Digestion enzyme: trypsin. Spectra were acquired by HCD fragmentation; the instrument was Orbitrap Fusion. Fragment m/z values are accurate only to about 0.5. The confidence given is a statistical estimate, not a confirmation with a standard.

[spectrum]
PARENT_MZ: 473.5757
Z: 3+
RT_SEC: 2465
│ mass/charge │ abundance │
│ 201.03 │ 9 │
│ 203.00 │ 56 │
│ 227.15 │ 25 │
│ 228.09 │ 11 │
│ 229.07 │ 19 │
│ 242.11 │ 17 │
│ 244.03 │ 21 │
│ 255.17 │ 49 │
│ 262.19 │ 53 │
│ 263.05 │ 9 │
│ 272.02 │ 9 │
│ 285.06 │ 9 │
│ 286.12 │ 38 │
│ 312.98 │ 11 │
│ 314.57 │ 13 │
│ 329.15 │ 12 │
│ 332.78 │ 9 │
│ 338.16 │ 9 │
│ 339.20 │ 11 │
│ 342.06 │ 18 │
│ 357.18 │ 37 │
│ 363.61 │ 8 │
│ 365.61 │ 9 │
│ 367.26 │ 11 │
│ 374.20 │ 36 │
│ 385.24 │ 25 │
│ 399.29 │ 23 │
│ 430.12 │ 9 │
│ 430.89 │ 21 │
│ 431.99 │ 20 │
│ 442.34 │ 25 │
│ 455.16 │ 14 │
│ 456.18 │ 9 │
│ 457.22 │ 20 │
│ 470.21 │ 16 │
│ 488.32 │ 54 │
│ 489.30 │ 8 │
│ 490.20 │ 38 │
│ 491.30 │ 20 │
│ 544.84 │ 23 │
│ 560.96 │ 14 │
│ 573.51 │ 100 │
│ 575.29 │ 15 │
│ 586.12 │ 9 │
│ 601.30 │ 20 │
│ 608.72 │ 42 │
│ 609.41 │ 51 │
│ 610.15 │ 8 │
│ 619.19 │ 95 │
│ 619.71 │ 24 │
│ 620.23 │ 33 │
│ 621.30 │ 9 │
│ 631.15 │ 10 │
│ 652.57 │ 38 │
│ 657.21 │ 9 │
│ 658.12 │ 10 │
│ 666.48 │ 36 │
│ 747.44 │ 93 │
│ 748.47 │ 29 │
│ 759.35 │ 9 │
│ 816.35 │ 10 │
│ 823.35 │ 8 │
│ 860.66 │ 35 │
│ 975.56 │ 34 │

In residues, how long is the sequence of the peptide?
13 residues long.

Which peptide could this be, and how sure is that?
SDAGLDLKEVESR (high)

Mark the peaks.
y2 +SR 262.19
y4 +VE 490.20
y5 +E 619.19
y6 +K 747.44
y6²⁺ 374.20
y7 +L 860.66
y7²⁺ 430.89
y8 +D 975.56
y8²⁺ 488.32
y9²⁺ +L 544.84
y10²⁺ +G 573.51
y11²⁺ +A 608.72
y12²⁺ +D 666.48
b2 +SD 203.00
y5-H2O 601.30
y6+i 748.47

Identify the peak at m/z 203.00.
m/z 203.00 is labelled b2, which refers to the first 2 residues (SD), charge 1+.

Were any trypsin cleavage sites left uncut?
Missed cleavages: 1; C-terminal to K8.

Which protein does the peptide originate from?
Uncharacterized protein (At3g53560, A0A384KTJ9), residues 257 to 269 (other genes whose proteins hold it: 2).

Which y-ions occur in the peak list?
y2, y4, y5, y6, y7, y8, y9, y10, y11 and y12.